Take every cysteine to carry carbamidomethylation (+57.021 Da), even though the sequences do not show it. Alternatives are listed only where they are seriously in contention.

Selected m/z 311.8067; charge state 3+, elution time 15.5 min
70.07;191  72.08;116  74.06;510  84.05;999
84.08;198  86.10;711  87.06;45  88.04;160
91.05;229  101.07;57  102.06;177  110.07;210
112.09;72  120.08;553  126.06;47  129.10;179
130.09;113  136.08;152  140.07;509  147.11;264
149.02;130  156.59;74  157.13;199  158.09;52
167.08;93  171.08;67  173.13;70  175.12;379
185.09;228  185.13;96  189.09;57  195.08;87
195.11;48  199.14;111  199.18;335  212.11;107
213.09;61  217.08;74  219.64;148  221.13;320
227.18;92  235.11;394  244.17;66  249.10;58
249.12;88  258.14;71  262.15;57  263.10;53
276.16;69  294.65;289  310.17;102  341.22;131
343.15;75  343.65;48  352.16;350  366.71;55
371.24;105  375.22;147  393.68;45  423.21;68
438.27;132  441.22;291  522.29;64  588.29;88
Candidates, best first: {"ETDFEHR": "firm, 99%"}
Modified residues: none; Formula: C39H56N12O15; Theoretical neutral mass: 932.3988 Da; Bond coverage: 5 of 6; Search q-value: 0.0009
Peaks accounted for: 74.06 = Imm-T | 84.05 = Imm-E-H2O | 88.04 = Imm-D | 102.06 = a1+ | 110.07 = Imm-H | 112.09 = Imm-R-NH3 | 120.08 = Imm-F | 156.59 = y2++ | 158.09 = y1-NH3+ | 175.12 = y1+ | 212.11 = y3-H2O++ | 213.09 = b2-H2O+ | 294.65 = y4++ | 343.15 = y5-H2O++ | 343.65 = y5-NH3++ | 352.16 = y5++ | 393.68 = y6-H2O++ | 423.21 = y3-H2O+ | 441.22 = y3+ | 588.29 = y4+

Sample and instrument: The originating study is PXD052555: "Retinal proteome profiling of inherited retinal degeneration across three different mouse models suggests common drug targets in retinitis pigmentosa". Sample origin: Mus musculus. The sample: material: retina; genotype: wild type; health: healthy; time: postnatal day 38; setting: dark rearing to postnatal day 28, then cyclic light rearing for 9 days; sex: female. The digestion used trypsin. Mass spectrometer Q Exactive, fragmentation HCD.